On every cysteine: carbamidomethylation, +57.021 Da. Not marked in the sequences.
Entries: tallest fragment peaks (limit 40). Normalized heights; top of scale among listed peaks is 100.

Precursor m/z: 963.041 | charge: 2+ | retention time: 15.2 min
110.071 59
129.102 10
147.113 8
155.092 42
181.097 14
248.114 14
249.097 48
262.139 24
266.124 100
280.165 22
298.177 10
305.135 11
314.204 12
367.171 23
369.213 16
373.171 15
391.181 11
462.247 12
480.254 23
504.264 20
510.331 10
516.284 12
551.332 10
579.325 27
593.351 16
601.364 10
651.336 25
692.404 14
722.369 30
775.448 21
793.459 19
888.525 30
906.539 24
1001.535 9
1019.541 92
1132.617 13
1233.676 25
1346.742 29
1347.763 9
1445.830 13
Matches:
1. HQTLVLTLPTVAFLEDK | 99%
Chemical formula: C89H145N21O26
Calculated mass: 1924.0670 Da
Intensity explained: 90%
Bonds covered: 13 of 16
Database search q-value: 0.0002
Order not shown by the fragments: H1-Q2, P9-V11
Peak assignments:
110.071 59 imm. H
129.102 10 y1-H2O+
147.113 8 y1+
155.092 42 unassigned
181.097 14 unassigned
248.114 14 b2-H2O+
249.097 48 b2-NH3+
262.139 24 y2+
266.124 100 b2+
280.165 22 PTV-H2O internal
298.177 10 PTV internal
305.135 11 unassigned
314.204 12 TLV internal
367.171 23 b3+
369.213 16 PTVA internal
373.171 15 y3-H2O+
391.181 11 y3+
462.247 12 b4-H2O+
480.254 23 b4+
504.264 20 y4+
510.331 10 unassigned
516.284 12 PTVAF internal
551.332 10 a5+
579.325 27 b5+
593.351 16 b11-H2O++
601.364 10 unassigned
651.336 25 y5+
692.404 14 b6+
722.369 30 y6+
775.448 21 b7-H2O+
793.459 19 b7+
888.525 30 b8-H2O+
906.539 24 b8+
1001.535 9 y9-H2O+
1019.541 92 y9+
1132.617 13 y10+
1233.676 25 y11+
1346.742 29 y12+
1347.763 9 unassigned
1445.830 13 y13+

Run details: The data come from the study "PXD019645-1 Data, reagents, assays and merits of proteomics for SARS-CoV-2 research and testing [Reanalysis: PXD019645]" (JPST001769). Protease used: trypsin. For these measurements the instrument was Orbitrap Fusion Lumos.